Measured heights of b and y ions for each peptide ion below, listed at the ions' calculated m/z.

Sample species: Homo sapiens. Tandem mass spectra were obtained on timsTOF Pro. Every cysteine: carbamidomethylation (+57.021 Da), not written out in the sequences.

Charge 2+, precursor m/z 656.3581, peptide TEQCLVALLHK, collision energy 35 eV
231.098	273	b2+
284.172	296	y2+
359.156	292	b3+
397.256	200	y3+
510.340	484	y4+
519.187	196	b4+
581.377	999	y5+
632.271	258	b5+
680.445	361	y6+
731.339	442	b6+
793.529	238	y7+
953.560	184	y8+
1028.545	261	b9+
1081.619	254	y9+

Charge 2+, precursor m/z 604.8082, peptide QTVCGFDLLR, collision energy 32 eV
288.203	368	y2+
329.182	390	b3+
401.287	790	y3+
489.213	445	b4+
516.314	302	y4+
663.382	467	y5+
720.404	774	y6+
808.329	209	b7+
880.435	999	y7+
979.503	357	y8+
1034.498	390	b9+
1080.551	220	y9+

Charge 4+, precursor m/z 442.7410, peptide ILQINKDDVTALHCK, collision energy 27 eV
279.147	547	y4++
307.143	704	y2+
314.665	617	y5++
365.189	764	y6++
444.202	999	y3+
529.750	200	y9++
557.286	104	y4+
628.324	556	y5+
729.371	591	y6+
828.440	652	y7+
940.510	443	b8+
1058.494	339	y9+
1186.589	191	y10+
1300.631	391	y11+

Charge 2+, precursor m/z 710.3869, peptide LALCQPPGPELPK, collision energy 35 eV
357.250	653	y3+
586.302	626	b5+
640.366	826	y6+
737.419	999	y7+
834.472	999	y8+
962.531	413	y9+
1122.561	586	y10+
1235.645	440	y11+
1306.682	400	y12+

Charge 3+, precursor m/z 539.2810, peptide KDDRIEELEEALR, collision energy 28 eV
244.129	601	b2+
359.156	670	b3+
359.240	522	y3+
379.196	999	b6++
443.717	806	b7++
488.283	488	y4+
500.259	307	b8++
617.325	954	y5+
629.344	534	y10++
686.857	568	y11++
730.409	522	y6+
744.370	954	y12++
757.384	329	b6+
859.452	579	y7+
1101.579	284	y9+

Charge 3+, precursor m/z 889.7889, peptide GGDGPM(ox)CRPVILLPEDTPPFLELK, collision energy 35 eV
260.197	255	y2+
389.239	193	y3+
422.252	36	y7++
502.324	202	y4+
522.224	246	b10++
578.766	279	b11++
594.811	133	y10++
635.308	619	b12++
643.337	999	y11++
691.217	181	b7+
691.850	913	b13++
699.879	433	y12++
740.376	273	b14++
746.445	142	y6+
804.897	311	b15++
843.497	537	y7+
847.319	139	b8+
862.411	178	b16++
912.935	139	b17++
944.371	127	b9+
944.545	338	y8+
961.461	148	b18++
1043.440	30	b10+
1059.572	202	y9+
1142.608	231	y19++
1156.524	30	b11+
1188.615	142	y10+
1191.134	74	y20++
1204.585	290	b22++
1269.608	33	b12+
1285.667	359	y11+
1382.692	125	b13+
1398.751	68	y12+
1511.836	125	y13+

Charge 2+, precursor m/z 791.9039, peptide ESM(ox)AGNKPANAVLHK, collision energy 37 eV
284.172	999	y2+
364.117	412	b3+
397.256	694	y3+
435.154	233	b4+
492.176	121	b5+
496.324	155	y4+
567.361	204	y5+
606.219	393	b6+
681.404	407	y6+
734.314	223	b7+
752.441	422	y7+
831.367	116	b8+
849.494	907	y8+
977.589	233	y9+
1016.447	170	b10+
1087.484	170	b11+
1091.632	131	y10+
1148.653	281	y11+
1186.552	296	b12+
1219.691	116	y12+
1299.636	58	b13+

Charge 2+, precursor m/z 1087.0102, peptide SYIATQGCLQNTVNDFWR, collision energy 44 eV
251.103	445	b2+
361.198	391	y2+
364.187	624	b3+
435.224	65	b4+
508.267	668	y3+
536.271	472	b5+
623.294	565	y4+
664.330	119	b6+
721.352	310	b7+
737.337	999	y5+
836.405	396	y6+
881.382	331	b8+
937.453	342	y7+
994.466	266	b9+
1051.496	461	y8+
1122.525	320	b10+
1179.554	239	y9+
1236.568	255	b11+
1292.638	152	y10+
1337.615	353	b12+
1452.669	125	y11+
1509.690	206	y12+
1637.749	168	y13+

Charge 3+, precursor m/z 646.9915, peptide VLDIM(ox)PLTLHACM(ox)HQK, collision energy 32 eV
275.171	999	y2+
328.187	719	b3+
441.271	182	b4+
676.334	776	y11++
749.852	462	y12++
790.333	405	y6+
863.907	586	y14++
920.449	91	y15++
1527.737	363	b13+

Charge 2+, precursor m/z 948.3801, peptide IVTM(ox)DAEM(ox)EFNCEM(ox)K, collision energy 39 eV
294.148	764	y2+
423.191	999	y3+
461.243	783	b4+
576.270	490	b5+
583.221	588	y4+
647.307	470	b6+
697.264	294	y5+
776.349	431	b7+
844.333	480	y6+
923.385	108	b8+
973.375	392	y7+
1052.427	421	b9+
1120.411	98	y8+
1249.453	225	y9+
1320.490	206	y10+
1435.517	147	y11+